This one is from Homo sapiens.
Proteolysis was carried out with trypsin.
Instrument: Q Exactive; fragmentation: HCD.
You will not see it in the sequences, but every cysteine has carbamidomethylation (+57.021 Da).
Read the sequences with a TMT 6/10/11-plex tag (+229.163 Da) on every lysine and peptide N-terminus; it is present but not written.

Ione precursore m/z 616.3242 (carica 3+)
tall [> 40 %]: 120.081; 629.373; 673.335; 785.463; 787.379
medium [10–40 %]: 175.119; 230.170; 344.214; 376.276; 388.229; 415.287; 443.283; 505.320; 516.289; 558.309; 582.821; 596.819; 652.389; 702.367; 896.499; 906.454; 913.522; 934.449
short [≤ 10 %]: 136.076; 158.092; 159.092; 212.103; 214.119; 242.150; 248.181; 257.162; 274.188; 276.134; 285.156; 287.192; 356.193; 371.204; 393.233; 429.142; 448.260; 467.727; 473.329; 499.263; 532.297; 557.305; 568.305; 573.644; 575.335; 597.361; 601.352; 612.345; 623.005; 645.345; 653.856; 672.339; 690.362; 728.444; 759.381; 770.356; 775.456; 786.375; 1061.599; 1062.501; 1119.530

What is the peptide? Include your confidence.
{"GGVN[+0.9840]DNFQGVLQNVR": "99%"}

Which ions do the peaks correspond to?
175.12 [y1]; 274.19 [y2]; 388.23 [y3]; 516.29 [y4]; 629.37 [y5]; 728.44 [y6]; 785.46 [y7]; 393.23 [y7++]; 913.52 [y8]; 287.19 [b1]; 344.21 [b2]; 443.28 [b3]; 558.31 [b4]; 673.34 [b5]; 787.38 [b6]; 934.45 [b7]; 1062.50 [b8]; 1119.53 [b9]; 158.09 [y1-NH3]; 257.16 [y2-NH3]; 371.20 [y3-NH3]; 499.26 [y4-NH3]; 612.35 [y5-NH3]; 896.50 [y8-NH3]; 770.36 [b6-NH3]; 415.29 [a3]; 645.35 [a5]; 759.38 [a6]; 906.45 [a7]; 214.12 [internal NV]; 242.15 [internal LQ]; 276.13 [internal FQ]; 285.16 [internal QGV]; 356.19 [internal LQN]; 120.08 [immonium F]; 230.17 [whole tag]

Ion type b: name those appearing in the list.
b1, b2, b3, b4, b5, b6, b7, b8 and b9.

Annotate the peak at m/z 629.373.
The peak at m/z 629.373 belongs to y5, i.e. the last 5 residues (LQNVR), charge 1+.